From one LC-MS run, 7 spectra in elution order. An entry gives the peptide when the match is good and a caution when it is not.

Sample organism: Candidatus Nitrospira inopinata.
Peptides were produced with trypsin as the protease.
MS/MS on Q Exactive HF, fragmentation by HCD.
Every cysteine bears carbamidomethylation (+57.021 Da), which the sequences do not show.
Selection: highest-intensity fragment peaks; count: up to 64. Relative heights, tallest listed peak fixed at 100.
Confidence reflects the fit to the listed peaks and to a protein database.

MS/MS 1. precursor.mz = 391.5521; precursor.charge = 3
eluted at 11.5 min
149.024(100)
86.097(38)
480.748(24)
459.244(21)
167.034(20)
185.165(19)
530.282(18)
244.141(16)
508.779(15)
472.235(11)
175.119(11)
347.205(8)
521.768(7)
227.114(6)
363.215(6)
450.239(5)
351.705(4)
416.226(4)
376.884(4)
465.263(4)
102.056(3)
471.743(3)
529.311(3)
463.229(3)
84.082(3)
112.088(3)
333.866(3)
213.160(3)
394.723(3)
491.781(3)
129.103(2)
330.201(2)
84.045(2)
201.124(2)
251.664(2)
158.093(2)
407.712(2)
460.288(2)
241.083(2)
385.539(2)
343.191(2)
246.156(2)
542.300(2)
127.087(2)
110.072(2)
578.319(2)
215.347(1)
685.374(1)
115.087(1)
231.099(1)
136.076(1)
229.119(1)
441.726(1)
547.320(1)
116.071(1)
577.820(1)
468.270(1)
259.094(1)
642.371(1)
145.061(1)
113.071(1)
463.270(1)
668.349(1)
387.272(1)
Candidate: LVEEAERK[+43.0058]R, 85%; another sequence or form, 15%
Explained peaks: imm(E-H2O) (84.045), imm(L/I) (86.097), imm(E) (102.056), imm(R-NH3) (112.088), y1-NH3 (158.093), y1 (175.119), a2 (185.165), b2 (213.160), y3(2+) (251.664), y5-NH3(2+) (343.191), y5(2+) (351.705), y6-NH3(2+) (407.712), y6(2+) (416.226), y7-H2O(2+) (471.743), y7-NH3(2+) (472.235), y7(2+) (480.748), y8-NH3(2+) (521.768), y8(2+) (530.282), y5-NH3 (685.374)

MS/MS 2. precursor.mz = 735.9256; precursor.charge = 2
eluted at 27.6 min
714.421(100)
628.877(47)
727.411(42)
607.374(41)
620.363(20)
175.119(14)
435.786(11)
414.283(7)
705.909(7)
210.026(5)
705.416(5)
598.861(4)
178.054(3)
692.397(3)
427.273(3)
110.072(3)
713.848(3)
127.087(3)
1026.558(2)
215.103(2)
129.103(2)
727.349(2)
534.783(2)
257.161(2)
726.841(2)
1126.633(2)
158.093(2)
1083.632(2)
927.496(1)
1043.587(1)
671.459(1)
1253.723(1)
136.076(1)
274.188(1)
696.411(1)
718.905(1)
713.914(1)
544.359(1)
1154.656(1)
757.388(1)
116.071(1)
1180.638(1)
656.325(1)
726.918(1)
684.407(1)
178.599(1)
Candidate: VDLGTDRGIVK[+43.0058]VR, 90%
Explained peaks: y1-NH3 (158.093), y1 (175.119), b2 (215.103), y2-NH3 (257.161), y2 (274.188), y7-NH3(2+) (427.273), y7(2+) (435.786), y4 (544.359), y11-NH3(2+) (620.363), y11(2+) (628.877), parent-H2O(2+) (726.918), parent-NH3(2+) (727.411), b7 (757.388), b9 (927.496), b10 (1026.558), y10-NH3 (1126.633), b11-NH3 (1180.638)

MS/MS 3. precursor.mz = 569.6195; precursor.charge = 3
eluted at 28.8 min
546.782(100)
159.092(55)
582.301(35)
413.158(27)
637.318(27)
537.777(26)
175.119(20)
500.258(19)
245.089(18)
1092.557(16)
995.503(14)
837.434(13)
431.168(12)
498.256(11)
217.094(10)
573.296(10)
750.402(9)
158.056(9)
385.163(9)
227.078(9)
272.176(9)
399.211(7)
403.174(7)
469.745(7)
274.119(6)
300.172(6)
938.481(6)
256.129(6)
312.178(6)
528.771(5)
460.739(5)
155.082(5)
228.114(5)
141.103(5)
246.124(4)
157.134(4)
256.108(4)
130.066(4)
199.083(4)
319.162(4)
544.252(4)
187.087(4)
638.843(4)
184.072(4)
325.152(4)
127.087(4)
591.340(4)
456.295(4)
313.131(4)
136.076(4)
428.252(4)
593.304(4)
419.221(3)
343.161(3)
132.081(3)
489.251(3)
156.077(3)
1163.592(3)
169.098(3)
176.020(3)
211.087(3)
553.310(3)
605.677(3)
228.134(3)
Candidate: [+43.0058]-GGSWLAPGTSLHTSHR, 85%; another sequence or form, 15%
Explained peaks: internal-PG-CO (127.087), internal-AP-CO (141.103), internal-PG (155.082), b2 (158.056), imm(W) (159.092), internal-AP (169.098), y1 (175.119), a3 (217.094), b3-H2O (227.078), b3 (245.089), internal-SW-CO (246.124), internal-SW-H2O (256.108), internal-PGT (256.129), internal-WL-CO (272.176), internal-SW (274.119), internal-WL (300.172), y2 (312.178), y5(2+) (319.162), internal-PGTS (343.161), y3 (399.211), a4 (403.174), b4-H2O (413.158), y7(2+) (419.221), b4 (431.168), y8-H2O(2+) (460.739), y8(2+) (469.745), y9-H2O(2+) (489.251), y9(2+) (498.256), y4 (500.258), y10-H2O(2+) (537.777), b5 (544.252), y10(2+) (546.782), y11-H2O(2+) (573.296), y11(2+) (582.301), internal-PGTSLH (593.304), y5 (637.318), y12(2+) (638.843), y6 (750.402), y7 (837.434), y8 (938.481), y9 (995.503), y10 (1092.557), y11 (1163.592)

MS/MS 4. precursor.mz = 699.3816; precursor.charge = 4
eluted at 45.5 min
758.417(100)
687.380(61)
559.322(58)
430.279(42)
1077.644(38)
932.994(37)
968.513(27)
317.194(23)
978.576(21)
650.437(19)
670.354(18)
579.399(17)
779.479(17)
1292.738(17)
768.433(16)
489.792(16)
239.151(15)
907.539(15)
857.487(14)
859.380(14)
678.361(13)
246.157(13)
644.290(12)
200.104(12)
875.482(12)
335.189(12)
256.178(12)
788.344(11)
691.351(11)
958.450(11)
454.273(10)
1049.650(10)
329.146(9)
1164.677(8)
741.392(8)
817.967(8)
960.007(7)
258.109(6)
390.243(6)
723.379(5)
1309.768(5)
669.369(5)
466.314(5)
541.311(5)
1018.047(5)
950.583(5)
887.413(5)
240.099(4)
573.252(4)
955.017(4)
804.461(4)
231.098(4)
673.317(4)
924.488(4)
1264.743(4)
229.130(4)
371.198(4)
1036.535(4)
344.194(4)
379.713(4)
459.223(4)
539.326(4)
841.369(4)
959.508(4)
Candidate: VRPLLAEQAVSQKDVDDAVAQELAAR selected as M+2, 99%
Explained peaks: internal-QA (200.104), y2-NH3 (229.130), b2-NH3 (239.151), internal-EQ-H2O (240.099), y2 (246.157), b2 (256.178), internal-EQ (258.109), y3 (317.194), internal-AEQ (329.146), y6-H2O(2+) (335.189), y6(2+) (344.194), y7-NH3(2+) (371.198), y7(2+) (379.713), b7(2+) (390.243), y4 (430.279), b8(2+) (454.273), internal-SQKD (459.223), b4 (466.314), b9(2+) (489.792), b10(2+) (539.326), y5-H2O (541.311), y5 (559.322), b5 (579.399), b6 (650.437), y6-H2O (669.369), y6-NH3 (670.354), y6 (687.380), y7-NH3 (741.392), y7 (758.417), b14(2+) (768.433), b7 (779.479), b15(2+) (817.967), y8 (857.487), b16(2+) (875.482), b8 (907.539), b17-NH3(2+) (924.488), b17(2+) (932.994), a9 (950.583), b18-H2O(2+) (959.508), b18-NH3(2+) (960.007), b18(2+) (968.513), b9 (978.576), b19(2+) (1018.047), a10 (1049.650), b10 (1077.644), b11 (1164.677), a12 (1264.743), b12 (1292.738)

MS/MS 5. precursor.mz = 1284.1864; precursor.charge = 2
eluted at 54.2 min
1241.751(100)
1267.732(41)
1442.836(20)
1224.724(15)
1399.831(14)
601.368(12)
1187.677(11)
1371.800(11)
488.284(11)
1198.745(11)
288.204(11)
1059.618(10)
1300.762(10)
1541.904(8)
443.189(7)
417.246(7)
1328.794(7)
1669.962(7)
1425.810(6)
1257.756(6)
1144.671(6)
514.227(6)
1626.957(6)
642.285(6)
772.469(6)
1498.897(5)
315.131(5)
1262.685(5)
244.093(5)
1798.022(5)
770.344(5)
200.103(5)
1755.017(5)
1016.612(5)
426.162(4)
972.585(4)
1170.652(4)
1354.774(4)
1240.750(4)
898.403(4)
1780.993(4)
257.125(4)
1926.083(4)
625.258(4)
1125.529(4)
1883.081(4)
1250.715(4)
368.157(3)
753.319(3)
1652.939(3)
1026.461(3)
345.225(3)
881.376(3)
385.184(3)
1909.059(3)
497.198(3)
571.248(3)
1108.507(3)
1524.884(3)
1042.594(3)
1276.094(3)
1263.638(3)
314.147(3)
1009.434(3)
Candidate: AQNEAQQQQVAALQSSLK[+43.0058]LAELR, 90%
Explained peaks: b2 (200.103), internal-NE (244.093), internal-QQ (257.125), y2 (288.204), b3 (314.147), internal-NEA (315.131), internal-QQQ (385.184), y3 (417.246), b4-NH3 (426.162), b4 (443.189), y4 (488.284), b5-NH3 (497.198), b5 (514.227), y5 (601.368), b6-NH3 (625.258), b6 (642.285), b7-NH3 (753.319), b7 (770.344), y6 (772.469), b8-NH3 (881.376), b8 (898.403), y8 (972.585), b9-NH3 (1009.434), b9 (1026.461), y9-NH3 (1042.594), y9 (1059.618), b10-NH3 (1108.507), b10 (1125.529), y10-NH3 (1170.652), y10 (1187.677), y11 (1300.762), y12-NH3 (1354.774), y12 (1371.800), y13-NH3 (1425.810), y13 (1442.836), y14-NH3 (1524.884), y14 (1541.904), y15-NH3 (1652.939), y15 (1669.962), y16-NH3 (1780.993), y16 (1798.022), y17-NH3 (1909.059), y17 (1926.083)

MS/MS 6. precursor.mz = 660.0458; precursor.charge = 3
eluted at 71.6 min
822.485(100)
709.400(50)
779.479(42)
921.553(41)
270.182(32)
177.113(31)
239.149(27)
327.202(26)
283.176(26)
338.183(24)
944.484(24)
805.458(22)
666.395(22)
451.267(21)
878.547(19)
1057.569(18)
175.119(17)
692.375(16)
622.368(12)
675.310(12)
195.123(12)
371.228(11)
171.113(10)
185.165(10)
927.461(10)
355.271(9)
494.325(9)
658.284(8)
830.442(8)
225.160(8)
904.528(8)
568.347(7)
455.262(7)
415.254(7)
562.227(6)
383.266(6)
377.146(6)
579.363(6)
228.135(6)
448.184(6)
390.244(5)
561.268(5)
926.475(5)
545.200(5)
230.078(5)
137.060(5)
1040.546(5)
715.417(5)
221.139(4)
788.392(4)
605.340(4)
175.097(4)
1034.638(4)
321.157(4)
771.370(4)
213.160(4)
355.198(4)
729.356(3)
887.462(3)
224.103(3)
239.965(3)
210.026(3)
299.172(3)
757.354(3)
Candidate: LGVIGGAFDNLVLSK[+43.0058]LYR, 90%
Explained peaks: b2 (171.113), y1 (175.119), internal-VI-CO (185.165), internal-VI (213.160), internal-NL (228.135), internal-DN (230.078), b3 (270.182), internal-IGGA (299.172), y2-NH3 (321.157), internal-NLV (327.202), y2 (338.183), a4 (355.271), internal-FDN (377.146), b4 (383.266), internal-AFDN (448.184), y3 (451.267), b7 (568.347), y4-NH3 (605.340), y4 (622.368), y5-NH3 (692.375), y5 (709.400), b8 (715.417), y6-NH3 (805.458), y6 (822.485), b9 (830.442), y7-NH3 (904.528), y7 (921.553), b10-H2O (926.475), b10-NH3 (927.461), b10 (944.484), y8 (1034.638), b11-NH3 (1040.546), b11 (1057.569)

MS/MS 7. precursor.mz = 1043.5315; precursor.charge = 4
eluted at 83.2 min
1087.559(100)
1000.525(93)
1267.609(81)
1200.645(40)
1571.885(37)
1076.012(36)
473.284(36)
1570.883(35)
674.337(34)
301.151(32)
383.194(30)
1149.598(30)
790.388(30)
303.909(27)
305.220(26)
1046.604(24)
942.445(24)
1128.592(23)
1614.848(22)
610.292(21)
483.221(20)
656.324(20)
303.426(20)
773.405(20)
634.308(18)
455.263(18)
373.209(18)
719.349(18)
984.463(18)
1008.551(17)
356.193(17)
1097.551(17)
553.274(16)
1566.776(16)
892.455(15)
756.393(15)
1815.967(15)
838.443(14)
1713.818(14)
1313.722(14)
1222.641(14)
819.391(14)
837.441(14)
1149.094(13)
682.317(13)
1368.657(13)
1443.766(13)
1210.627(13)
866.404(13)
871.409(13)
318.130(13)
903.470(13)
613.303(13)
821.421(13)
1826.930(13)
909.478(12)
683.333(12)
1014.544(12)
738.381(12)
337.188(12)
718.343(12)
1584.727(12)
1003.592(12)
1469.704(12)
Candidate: TTDVTGVVQLNPGVEMVMPGDN[+0.9840]VSITAELISPIAMDQGLR selected as M+2, 70%; TTDVTGVVQLN[+0.9840]PGVEMVMPGDNVSITAELISPIAMDQGLR selected as M+2, 10%; TTDVTGVVQLNPGVEMVMPGDNVSITAELISPIAMDQGLR selected as M+3, 5%
Explained peaks (top candidate): b3 (318.130), internal-QLN (356.193), internal-SITA (373.209), internal-PGVE (383.194), internal-VQLN (455.263), y4 (473.284), internal-PGVEMV (613.303), b7-H2O (656.324), b7 (674.337), y6 (719.349), b8 (773.405), y7 (790.388), y8 (903.470), y9 (1000.525), b10 (1014.544), y10 (1087.559), b11 (1128.592), y22(2+) (1149.598), y11 (1200.645), y12 (1313.722), y15 (1614.848)